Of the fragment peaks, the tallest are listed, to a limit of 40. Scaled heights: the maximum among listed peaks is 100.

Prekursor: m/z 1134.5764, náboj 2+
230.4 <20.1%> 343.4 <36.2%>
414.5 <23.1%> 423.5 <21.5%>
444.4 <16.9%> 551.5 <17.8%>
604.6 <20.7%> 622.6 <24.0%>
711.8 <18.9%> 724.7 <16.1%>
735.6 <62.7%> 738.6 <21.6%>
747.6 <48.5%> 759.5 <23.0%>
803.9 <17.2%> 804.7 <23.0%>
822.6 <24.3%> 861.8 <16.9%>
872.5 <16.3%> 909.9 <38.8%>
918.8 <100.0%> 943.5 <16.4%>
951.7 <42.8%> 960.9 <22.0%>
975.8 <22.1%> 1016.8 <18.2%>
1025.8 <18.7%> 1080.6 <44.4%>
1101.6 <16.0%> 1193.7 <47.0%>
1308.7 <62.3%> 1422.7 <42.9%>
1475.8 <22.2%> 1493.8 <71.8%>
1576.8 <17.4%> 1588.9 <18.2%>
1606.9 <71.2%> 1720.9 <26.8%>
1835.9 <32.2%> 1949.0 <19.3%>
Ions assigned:
ion	m/z
b3 +MKY	423.5
b4 +K	551.5
b5 +A	622.6
b6 +I	735.6
b7 +S	822.6
b8 +E	951.7
b9 +E	1080.6
b10 +L	1193.7
b11 +D	1308.7
b12 +N	1422.7
b13 +A	1493.8
b13²⁺	747.6
b14 +L	1606.9
b15 +N	1720.9
b16 +D	1835.9
b16²⁺	918.8
b17 +I	1949.0
b18²⁺ +T	1025.8
y9-NH3	943.5
b5-H2O	604.6
b7-H2O	804.7
b13-H2O	1475.8
b13-H2O²⁺	738.6
b14-H2O	1588.9
Best hit: MKYKAISEELDNALNDITSL
Est. probability: 99%
Competing matches: nothing close
Calculated mass: 2267.1355 Da; Share of listed intensity explained: 73%; Bond coverage: 16 of 19; Protein match: Tropomyosin beta chain isoform X4 (TPM2, A0ABM5FUX8); Location: 265-284

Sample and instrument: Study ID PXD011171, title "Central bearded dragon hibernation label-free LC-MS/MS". Sample species: Pogona vitticeps. The proteins were cleaved with trypsin. The experiment used Orbitrap Fusion Lumos as its mass spectrometer. Low-resolution MS/MS; allow 0.5 m/z on fragment masses.